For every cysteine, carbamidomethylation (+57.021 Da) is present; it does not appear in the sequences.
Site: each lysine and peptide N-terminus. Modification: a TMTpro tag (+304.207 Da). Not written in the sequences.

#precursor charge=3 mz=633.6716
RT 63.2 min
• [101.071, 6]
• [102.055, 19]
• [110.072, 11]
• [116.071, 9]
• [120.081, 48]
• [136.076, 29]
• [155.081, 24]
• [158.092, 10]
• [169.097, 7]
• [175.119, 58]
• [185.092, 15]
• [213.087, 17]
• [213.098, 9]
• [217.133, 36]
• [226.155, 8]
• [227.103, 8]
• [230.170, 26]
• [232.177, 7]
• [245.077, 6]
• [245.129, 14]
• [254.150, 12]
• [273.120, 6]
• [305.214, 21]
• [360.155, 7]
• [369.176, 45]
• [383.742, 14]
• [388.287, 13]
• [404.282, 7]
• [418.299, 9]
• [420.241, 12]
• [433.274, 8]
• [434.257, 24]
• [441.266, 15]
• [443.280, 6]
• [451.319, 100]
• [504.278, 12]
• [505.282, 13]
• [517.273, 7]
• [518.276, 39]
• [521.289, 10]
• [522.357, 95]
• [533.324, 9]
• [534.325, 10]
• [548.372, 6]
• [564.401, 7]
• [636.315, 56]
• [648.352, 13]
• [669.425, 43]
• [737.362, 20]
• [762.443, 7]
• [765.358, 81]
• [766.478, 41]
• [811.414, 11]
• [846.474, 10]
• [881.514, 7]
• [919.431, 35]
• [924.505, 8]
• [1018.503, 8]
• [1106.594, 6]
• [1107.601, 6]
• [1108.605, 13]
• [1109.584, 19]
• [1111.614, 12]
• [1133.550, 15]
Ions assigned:
mz,ion
451.32,y1+ +K
522.36,y2+ +A
669.43,y3+ +F
766.48,y4+ +P
383.74,y4++
434.26,b1+ +E
521.29,b2+ +S
636.32,b3+ +D
765.36,b4+ +E
919.43,b6+ +PG
1018.50,b7+ +V
737.36,a4+
155.08,int. PG
185.09,int. DP-CO
213.09,int. DP
217.13,int. PF-CO
227.10,int. EP
245.08,int. DE
245.13,int. PF
254.15,int. PGV
360.16,int. DPF
369.18,int. PGVD
102.06,immonium E
120.08,immonium F
305.21,tag ion
Likeliest peptide: ESDEPGVDPFAK
Estimated confidence: very high, 99%
Mods: only the fixed ones
Formula: C72[13C]14H133N15[15N]4O28
Calculated monoisotopic mass: 1897.9919 Da
Precursor mass error: +0.6 ppm
Share of listed intensity explained: 62%
Backbone bonds with an ion: 10 of 11

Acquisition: The sample is from Arabidopsis thaliana. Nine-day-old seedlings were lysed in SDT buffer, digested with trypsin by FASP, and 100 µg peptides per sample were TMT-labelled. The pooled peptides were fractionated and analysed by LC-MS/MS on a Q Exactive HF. Sample details: material: seedlings; medium: MS solid medium. Peptides were produced with trypsin as the protease. Instrument: Q Exactive HF; fragmentation: HCD.